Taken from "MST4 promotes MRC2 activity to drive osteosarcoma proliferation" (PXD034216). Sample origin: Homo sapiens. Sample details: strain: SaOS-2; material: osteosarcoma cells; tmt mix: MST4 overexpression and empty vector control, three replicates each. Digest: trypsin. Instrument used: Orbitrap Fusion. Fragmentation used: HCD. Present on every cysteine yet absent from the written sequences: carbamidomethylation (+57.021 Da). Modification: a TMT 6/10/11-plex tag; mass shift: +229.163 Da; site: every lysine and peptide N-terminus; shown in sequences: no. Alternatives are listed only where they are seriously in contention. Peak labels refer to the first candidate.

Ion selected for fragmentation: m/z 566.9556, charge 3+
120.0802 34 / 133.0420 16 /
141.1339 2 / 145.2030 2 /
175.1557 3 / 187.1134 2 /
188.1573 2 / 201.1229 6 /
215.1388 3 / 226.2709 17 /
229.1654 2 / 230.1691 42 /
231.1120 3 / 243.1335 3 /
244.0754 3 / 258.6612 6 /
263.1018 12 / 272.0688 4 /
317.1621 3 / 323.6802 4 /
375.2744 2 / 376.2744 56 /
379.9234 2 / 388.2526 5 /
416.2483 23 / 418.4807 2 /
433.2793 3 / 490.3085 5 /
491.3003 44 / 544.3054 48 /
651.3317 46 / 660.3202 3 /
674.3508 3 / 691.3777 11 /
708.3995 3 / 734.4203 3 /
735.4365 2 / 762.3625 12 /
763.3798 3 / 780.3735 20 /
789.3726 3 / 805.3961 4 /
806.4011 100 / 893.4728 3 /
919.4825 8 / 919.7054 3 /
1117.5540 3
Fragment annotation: [(806.4011, "b4"), (376.2744, "y1"), (544.3054, "b2"), (651.3317, "y3"), (491.3003, "y2"), (230.1691, "whole tag"), (120.0802, "F immonium"), (416.2483, "b1"), (780.3735, "y4"), (133.0420, "C(cam) immonium"), (762.3625, "y4-H2O"), (263.1018, "int. FD"), (691.3777, "b3"), (919.4825, "b5"), (388.2526, "a1"), (674.3508, "b3-NH3"), (317.1621, "y3-H2O++"), (789.3726, "b4-NH3"), (215.1388, "int. IE-CO"), (243.1335, "int. IE")]
Top candidate: WQFDIECDK
Confidence: 99%
Calculated mass: 1697.8489 Da; Precursor error: -2.3 ppm; Intensity explained: 83%; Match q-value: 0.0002; Source protein: Mitotic spindle assembly checkpoint protein MAD2A (MAD2L1, Q13257); Species: Homo sapiens; Observed mass: 1697.845 Da